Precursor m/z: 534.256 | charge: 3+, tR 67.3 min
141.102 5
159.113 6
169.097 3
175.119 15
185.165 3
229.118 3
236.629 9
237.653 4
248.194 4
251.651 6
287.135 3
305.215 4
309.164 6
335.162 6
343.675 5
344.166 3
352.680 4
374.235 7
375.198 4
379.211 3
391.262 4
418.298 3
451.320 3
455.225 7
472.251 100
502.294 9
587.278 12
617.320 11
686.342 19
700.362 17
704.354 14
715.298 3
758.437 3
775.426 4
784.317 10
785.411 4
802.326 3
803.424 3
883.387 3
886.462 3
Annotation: {"y1": 175.12, "y3": 375.20, "y4": 472.25, "y4++": 236.63, "y5": 587.28, "y6": 700.36, "y8": 886.46, "b3": 715.30, "b4": 802.33, "y2-NH3": 287.14, "y4-NH3": 455.23, "b2-H3PO4": 502.29, "b3-H3PO4": 617.32, "b4-H3PO4": 704.35, "b4-H2O": 784.32, "b5-H3PO4": 803.42, "b5-H2O": 883.39, "int. PA-CO": 141.10, "int. PA": 169.10, "int. LD": 229.12, "intact tag": 305.22}
Peptide matches: {"(tmtpro)-S(ph)QDSVLDPAER": 0.99}
Modified residues: a TMTpro tag on the N-terminus and phosphorylation on S1
Molecular formula: C57[13C]7H107N16[15N]2O27P
Calculated monoisotopic mass: 1599.7466 Da
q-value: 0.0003
Taxon: Rattus norvegicus

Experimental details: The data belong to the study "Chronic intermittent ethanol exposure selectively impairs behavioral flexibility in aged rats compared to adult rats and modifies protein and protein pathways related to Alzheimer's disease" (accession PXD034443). Sample species: Rattus norvegicus. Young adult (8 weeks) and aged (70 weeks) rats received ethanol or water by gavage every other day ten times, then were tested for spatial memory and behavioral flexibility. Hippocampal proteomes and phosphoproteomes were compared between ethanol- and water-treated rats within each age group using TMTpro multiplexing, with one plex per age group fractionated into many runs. Sample details: material: hippocampus; time: young adult (8 weeks old at start); extract: phosphopeptide enrichment; tmt mix: ethanol gavage and water gavage rats; fraction: 3. Digestion enzyme: trypsin. The mass spectrometer was Q Exactive HF.